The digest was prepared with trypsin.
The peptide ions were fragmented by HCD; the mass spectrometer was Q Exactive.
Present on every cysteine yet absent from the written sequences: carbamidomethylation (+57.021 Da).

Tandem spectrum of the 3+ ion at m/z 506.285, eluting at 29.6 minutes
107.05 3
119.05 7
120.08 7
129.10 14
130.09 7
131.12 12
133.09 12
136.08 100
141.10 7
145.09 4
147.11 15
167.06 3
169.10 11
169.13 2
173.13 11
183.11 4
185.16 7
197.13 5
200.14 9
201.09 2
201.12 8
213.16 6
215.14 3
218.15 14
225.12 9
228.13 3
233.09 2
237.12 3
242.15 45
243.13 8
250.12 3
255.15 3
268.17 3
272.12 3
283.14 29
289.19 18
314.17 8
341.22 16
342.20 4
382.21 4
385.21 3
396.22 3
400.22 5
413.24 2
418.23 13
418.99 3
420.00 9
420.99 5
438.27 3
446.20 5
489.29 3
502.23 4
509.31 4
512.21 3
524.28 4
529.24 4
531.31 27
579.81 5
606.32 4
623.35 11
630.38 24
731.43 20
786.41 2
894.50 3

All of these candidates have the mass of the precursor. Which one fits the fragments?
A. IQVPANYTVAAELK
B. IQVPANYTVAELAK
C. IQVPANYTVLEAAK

IQVPANYTVLEAAK (C).

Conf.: 0.99
Annotated peaks: {"y1-H2O": 129.10, "y1-NH3": 130.09, "immonium Y": 136.08, "int PA-CO": 141.10, "y1": 147.11, "int PA": 169.10, "int VP-CO": 169.13, "int VL-CO": 185.16, "int VP": 197.13, "y2-H2O": 200.14, "int EA": 201.09, "y2-NH3": 201.12, "int VL": 213.16, "int LE-CO": 215.14, "y2": 218.15, "b2-NH3": 225.12, "int QV": 228.13, "b2": 242.15, "int LE": 243.13, "int VPA": 268.17, "int EAA": 272.12, "int PAN": 283.14, "y3": 289.19, "int LEA": 314.17, "b3": 341.22, "int VLE": 342.20, "int VPAN": 382.21, "int LEAA": 385.21, "int QVPA": 396.22, "y4-H2O": 400.22, "int VLEA": 413.24, "y4": 418.23, "b4": 438.27, "int PANY": 446.20, "b5": 509.31, "y5": 531.31, "y11-H2O++": 579.81, "b6-NH3": 606.32, "b6": 623.35, "y6": 630.38, "y7": 731.43, "b7": 786.41, "y8": 894.50}